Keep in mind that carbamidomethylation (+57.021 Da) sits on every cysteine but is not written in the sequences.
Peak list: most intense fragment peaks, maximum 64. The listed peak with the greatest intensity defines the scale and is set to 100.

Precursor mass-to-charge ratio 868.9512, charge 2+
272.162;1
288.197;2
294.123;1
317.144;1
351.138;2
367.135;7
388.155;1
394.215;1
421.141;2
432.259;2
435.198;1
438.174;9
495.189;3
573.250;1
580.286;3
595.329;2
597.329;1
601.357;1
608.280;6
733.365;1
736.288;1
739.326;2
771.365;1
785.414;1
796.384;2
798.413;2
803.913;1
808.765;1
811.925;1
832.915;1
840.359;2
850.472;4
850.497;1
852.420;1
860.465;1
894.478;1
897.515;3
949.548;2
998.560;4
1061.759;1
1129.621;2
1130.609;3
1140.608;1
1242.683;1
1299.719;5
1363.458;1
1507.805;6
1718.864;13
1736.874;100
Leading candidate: DNHAGLMTPAQIAELR
P(correct): 0.90
Close rivals: none
Formula: C73H121N23O24S
Calculated monoisotopic mass: 1735.8676 Da
Precursor error: +11.7 ppm
Backbone bonds with an ion: 9 of 15
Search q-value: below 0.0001
Protein match: Pyruvate dehydrogenase E1 component (CCNA_01263, A0A0H3C7Q0)
Protein positions: 340-355
Protein's organism: Caulobacter vibrioides
Precursor neutral mass: 1735.888 Da
Residues the ladder does not order: D1-N2, P9-Q11, I12-E14, L15-R16
Interpreted peaks: 288.197 [y2], 601.357 [y5], 897.515 [y8], 998.560 [y9], 1129.621 [y10], 1242.683 [y11], 1299.719 [y12], 1507.805 [y14], 367.135 [b3], 438.174 [b4], 495.189 [b5], 608.280 [b6], 739.326 [b7], 840.359 [b8], 421.141 [b4-NH3], 580.286 [a6], 1736.874 [parent]

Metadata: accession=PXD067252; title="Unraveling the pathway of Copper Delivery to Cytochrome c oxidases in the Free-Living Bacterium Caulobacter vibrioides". organism=Caulobacter vibrioides NA1000. Sample conditions: strain: NA1000; material: whole cells. The digesting enzyme was trypsin. For these measurements the instrument was timsTOF Pro.